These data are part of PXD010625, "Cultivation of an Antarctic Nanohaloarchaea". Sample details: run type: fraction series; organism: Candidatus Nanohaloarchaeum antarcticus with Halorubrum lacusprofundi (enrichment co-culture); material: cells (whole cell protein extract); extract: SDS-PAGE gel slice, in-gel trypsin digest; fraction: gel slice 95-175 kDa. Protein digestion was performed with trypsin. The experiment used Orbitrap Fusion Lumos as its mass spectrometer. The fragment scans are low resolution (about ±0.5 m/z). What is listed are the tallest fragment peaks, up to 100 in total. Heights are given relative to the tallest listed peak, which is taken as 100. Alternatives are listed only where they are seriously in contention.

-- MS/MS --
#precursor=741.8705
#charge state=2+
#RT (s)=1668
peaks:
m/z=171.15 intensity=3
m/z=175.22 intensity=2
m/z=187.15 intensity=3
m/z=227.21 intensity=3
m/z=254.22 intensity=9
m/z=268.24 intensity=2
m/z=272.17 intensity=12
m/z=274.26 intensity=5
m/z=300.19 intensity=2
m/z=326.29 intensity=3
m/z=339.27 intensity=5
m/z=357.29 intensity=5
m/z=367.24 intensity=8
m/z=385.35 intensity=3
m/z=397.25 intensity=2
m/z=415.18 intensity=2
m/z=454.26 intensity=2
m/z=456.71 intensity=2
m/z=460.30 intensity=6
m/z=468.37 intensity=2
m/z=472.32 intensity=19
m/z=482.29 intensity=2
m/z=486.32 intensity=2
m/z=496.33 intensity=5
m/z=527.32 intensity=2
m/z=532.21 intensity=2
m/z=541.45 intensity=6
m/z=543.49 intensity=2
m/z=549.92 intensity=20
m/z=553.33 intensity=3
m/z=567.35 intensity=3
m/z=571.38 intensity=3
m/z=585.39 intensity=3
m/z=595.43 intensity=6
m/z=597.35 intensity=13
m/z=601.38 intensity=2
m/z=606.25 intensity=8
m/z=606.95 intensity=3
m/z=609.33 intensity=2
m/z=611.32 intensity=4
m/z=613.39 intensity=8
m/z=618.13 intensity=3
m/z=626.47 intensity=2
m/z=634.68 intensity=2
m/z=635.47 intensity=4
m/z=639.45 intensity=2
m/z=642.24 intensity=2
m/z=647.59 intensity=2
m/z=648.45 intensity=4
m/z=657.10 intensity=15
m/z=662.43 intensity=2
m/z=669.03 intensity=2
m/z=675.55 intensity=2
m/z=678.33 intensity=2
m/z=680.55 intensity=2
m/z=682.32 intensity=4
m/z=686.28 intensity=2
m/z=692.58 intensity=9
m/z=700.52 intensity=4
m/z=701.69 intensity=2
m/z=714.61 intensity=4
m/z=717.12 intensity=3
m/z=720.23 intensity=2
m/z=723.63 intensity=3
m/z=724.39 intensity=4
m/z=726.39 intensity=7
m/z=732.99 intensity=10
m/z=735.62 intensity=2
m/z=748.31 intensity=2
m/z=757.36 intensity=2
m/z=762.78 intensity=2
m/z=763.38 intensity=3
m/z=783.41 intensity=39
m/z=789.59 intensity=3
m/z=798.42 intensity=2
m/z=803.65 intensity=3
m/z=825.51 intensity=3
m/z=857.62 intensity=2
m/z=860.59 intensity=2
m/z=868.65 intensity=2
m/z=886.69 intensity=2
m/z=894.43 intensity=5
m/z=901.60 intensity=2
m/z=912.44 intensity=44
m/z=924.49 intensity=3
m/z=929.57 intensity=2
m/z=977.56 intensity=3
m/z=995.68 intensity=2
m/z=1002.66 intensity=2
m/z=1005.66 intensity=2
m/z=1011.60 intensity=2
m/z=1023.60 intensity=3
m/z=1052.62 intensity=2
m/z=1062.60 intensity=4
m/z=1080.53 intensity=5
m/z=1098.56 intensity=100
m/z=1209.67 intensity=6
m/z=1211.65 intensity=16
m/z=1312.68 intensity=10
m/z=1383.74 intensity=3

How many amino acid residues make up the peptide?
It contains 13 residues.

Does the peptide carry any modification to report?
Nope.

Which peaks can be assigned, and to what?
175.22 is y_1+, 274.26 is y_2+, 460.30 is y_4+, 597.35 is y_5+, 726.39 is y_6+, 783.41 is y_7+, 912.44 is y_8+, 456.71 is y_8++, 1098.56 is y_9+, 549.92 is y_9++, 1211.65 is y_10+, 1312.68 is y_11+, 657.10 is y_11++, 1383.74 is y_12+, 692.58 is y_12++, 171.15 is b_2+, 272.17 is b_3+, 571.38 is b_5+, 700.52 is b_6+, 1023.60 is b_9+, 1209.67 is b_11+, 894.43 is y_8-H2O+, 254.22 is b_3-H2O+, 367.24 is b_4-H2O+, 553.33 is b_5-H2O+, 682.32 is b_6-H2O+, 1062.60 is b_10-H2O+, 357.29 is a_4+, 732.99 is prec-H2O++, 701.69 is b_6+ iso1

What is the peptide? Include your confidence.
VATIWEGEHGEVR
Match confidence: very strong
Lower-ranked matches: none